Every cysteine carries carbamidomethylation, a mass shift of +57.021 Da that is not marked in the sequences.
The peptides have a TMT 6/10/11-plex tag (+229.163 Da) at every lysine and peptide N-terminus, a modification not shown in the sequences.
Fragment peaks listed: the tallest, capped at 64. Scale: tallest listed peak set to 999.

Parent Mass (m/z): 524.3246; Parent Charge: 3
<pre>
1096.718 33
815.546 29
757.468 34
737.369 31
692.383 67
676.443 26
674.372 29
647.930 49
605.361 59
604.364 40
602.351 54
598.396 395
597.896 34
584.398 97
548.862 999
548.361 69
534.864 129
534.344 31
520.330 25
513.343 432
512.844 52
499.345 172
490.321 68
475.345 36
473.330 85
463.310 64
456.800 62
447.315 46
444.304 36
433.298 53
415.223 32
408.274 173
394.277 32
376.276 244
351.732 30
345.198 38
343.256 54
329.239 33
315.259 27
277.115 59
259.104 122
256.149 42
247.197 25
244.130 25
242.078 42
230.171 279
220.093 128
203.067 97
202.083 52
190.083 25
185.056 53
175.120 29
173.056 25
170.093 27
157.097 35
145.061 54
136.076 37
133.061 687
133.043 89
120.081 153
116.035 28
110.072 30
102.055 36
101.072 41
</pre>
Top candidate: DKLPLAVVGSN
Confidence: 99%
Alternative assignments: n/a
Mods: only the fixed ones | Theoretical neutral mass: 1569.9496 Da | Precursor mass error: +1.5 ppm | Share of listed intensity explained: 62% | Backbone bonds with an ion: 10 of 10 | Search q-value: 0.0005 | Protein's organism: Oreochromis niloticus | Precursor neutral mass: 1569.952 Da | Specificity: one end was not made by the enzyme
Matched peaks:
- 116.035: y1-NH3
- 133.061: y1
- 145.061: internal-GS
- 157.097: internal-VG
- 202.083: y2-H2O
- 203.067: y2-NH3
- 220.093: y2
- 230.171: whole tag
- 244.130: internal-VGS
- 259.104: y3-H2O
- 277.115: y3
- 345.198: b1
- 351.732: b2^2+
- 408.274: b3^2+
- 456.800: b4^2+
- 513.343: b5^2+
- 548.862: b6^2+
- 598.396: b7^2+
- 647.930: b8^2+
- 676.443: b9^2+
- 815.546: b3
- 1096.718: b6

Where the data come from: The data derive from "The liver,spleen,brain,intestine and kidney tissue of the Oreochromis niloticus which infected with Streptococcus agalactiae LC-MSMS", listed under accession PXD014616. Biological source: Oreochromis niloticus niloticus. Recorded for this sample: fraction: 5. Proteins were cut into peptides with trypsin. Fragment spectra were generated by HCD and measured on Q Exactive.